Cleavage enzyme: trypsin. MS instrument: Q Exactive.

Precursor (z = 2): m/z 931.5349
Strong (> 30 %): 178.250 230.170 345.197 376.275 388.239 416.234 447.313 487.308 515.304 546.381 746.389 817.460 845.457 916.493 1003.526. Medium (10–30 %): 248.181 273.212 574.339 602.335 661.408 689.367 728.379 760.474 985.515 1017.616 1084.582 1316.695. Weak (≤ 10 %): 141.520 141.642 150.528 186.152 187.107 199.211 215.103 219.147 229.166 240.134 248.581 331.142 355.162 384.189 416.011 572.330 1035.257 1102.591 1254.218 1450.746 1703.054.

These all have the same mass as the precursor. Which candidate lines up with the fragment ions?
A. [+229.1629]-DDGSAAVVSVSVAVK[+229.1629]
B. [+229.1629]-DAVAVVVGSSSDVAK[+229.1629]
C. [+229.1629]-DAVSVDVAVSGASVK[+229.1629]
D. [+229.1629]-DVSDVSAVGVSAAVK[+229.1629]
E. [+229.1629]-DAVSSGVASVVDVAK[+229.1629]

[+229.1629]-DAVSSGVASVVDVAK[+229.1629], listed as E. Number of matched b and y ions: 4 for A, 8 for B, 5 for C, 4 for D and 17 for E.

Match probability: 0.99
Assigned peaks: 187.11 (int VS), 215.10 (int VD), 230.17 (tag ion), 345.20 (b1), 376.28 (y1), 388.24 (a2), 416.23 (b2), 447.31 (y2), 487.31 (a3), 515.30 (b3), 546.38 (y3), 574.34 (a4), 602.34 (b4), 661.41 (y4), 689.37 (b5), 728.38 (b6-18), 746.39 (b6), 760.47 (y5), 817.46 (a7), 845.46 (b7), 916.49 (b8), 985.52 (b9-18), 1003.53 (b9), 1017.62 (y8), 1084.58 (b10-18), 1102.59 (b10), 1316.70 (b12)